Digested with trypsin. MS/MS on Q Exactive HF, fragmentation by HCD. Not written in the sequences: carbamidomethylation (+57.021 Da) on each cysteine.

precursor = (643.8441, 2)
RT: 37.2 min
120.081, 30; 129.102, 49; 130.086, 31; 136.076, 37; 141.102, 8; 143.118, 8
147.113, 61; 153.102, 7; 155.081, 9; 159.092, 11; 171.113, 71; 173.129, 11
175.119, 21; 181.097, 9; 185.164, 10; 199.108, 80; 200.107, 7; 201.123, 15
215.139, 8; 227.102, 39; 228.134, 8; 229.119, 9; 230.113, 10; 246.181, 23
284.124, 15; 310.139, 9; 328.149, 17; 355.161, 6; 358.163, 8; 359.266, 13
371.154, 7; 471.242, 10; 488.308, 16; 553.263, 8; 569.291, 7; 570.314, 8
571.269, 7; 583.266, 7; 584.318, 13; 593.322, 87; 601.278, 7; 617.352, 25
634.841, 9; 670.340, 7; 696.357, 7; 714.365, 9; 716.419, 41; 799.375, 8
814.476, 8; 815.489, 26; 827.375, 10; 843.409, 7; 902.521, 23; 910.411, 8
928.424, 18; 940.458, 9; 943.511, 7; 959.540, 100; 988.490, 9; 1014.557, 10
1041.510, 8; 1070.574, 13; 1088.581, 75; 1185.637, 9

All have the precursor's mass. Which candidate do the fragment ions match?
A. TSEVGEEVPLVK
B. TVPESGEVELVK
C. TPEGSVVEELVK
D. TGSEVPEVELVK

C, i.e. TPEGSVVEELVK. Matches among the b and y ions: 7 for A, 12 for B, 19 for C and 11 for D.

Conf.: confident
Identified fragments:
mz,ion
129.102,y1-H2O
130.086,y1-NH3
147.113,y1
171.113,a2
181.097,b2-H2O
199.108,b2
201.123,int VE-CO
227.102,int PE
229.119,int VE
246.181,y2
284.124,int PEG
310.139,b3-H2O
328.149,b3
358.163,int VEE
359.266,y3
371.154,int PEGS
471.242,int VEEL
488.308,y4
553.263,b6-H2O
569.291,int PEGSVV
571.269,b6
584.318,y11-H2O^2
593.322,y11^2
617.352,y5
634.841,p-H2O^2
670.340,b7
716.419,y6
799.375,b8
815.489,y7
902.521,y8
910.411,b9-H2O
928.424,b9
959.540,y9
1041.510,b10
1070.574,y10-H2O
1088.581,y10
1185.637,y11